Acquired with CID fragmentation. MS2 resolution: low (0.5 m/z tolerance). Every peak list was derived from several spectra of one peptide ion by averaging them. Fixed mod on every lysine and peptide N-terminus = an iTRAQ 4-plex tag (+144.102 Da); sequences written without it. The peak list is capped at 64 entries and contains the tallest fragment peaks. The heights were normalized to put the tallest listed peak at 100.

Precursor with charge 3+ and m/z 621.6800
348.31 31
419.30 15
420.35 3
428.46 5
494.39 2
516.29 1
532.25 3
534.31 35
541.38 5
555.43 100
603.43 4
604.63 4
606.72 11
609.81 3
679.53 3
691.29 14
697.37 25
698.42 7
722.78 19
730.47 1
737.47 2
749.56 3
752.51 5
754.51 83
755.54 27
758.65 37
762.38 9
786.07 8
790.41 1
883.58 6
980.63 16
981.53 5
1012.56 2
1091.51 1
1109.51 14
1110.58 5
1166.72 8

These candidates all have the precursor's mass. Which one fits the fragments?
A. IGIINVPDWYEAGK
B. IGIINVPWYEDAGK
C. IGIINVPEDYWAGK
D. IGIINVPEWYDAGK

D, namely IGIINVPEWYDAGK.

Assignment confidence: near certain
Ion assignments: [(348.31, "y2"), (419.30, "y3"), (534.31, "y4"), (697.37, "y5"), (883.58, "y6"), (1012.56, "y7"), (1109.51, "y8"), (555.43, "y8^2"), (428.46, "b3"), (541.38, "b4"), (754.51, "b6"), (980.63, "b8"), (1166.72, "b9"), (722.78, "b11^2"), (758.65, "b12^2"), (749.56, "b12-18^2"), (420.35, "y3 13C"), (698.42, "y5 13C"), (755.54, "b6 13C"), (981.53, "b8 13C"), (1110.58, "y8 13C")]